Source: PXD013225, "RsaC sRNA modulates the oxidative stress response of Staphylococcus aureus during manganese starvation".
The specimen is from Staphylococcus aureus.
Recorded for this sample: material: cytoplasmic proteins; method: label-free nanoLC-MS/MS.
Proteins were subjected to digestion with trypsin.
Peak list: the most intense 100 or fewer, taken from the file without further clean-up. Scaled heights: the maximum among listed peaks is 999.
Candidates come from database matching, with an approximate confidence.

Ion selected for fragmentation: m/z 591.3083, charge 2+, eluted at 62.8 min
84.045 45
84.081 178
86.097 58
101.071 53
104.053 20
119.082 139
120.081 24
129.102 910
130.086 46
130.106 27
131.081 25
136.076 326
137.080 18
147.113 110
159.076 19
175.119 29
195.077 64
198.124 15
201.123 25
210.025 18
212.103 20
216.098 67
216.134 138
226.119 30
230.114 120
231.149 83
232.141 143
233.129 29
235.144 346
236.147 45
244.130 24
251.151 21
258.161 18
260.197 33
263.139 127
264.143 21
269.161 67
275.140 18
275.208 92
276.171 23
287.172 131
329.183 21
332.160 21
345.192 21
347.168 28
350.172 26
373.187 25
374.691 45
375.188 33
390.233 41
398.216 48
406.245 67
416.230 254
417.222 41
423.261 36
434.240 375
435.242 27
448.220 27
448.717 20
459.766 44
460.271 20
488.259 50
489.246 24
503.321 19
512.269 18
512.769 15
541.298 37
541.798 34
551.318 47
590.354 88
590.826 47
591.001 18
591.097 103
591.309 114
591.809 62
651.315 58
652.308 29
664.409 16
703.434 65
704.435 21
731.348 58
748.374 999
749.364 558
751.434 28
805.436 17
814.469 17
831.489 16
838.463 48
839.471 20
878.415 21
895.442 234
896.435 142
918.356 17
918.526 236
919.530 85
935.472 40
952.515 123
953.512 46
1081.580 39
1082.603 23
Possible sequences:
1. ASKFPYAANGR [high, 99%]
Mods: none
Monoisotopic mass: 1180.5989 Da
Mass error: +2.7 ppm
Matched intensity: 40%
Bond coverage: 8 of 10
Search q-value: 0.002
Order taken from the database: A1-S2, A8-N9
Annotation: y1 175.119; y2 232.141; y4 417.222; y5 488.259; y6 651.315; y7 748.374; y7(2+) 374.691; y8 895.442; y9(2+) 512.269; b2 159.076; b3 287.172; b4 434.240; y7-NH3 731.348; y8-NH3 878.415; b3-H2O 269.161; b4-H2O 416.230; a2 131.081; a4 406.245; p(2+) 591.309; PYA internal 332.160; immonium K-NH3 84.081; immonium F 120.081; immonium Y 136.076; immonium Y isotope 137.080; b4 isotope 435.242; y9(2+) isotope 512.769; p(2+) isotope 591.809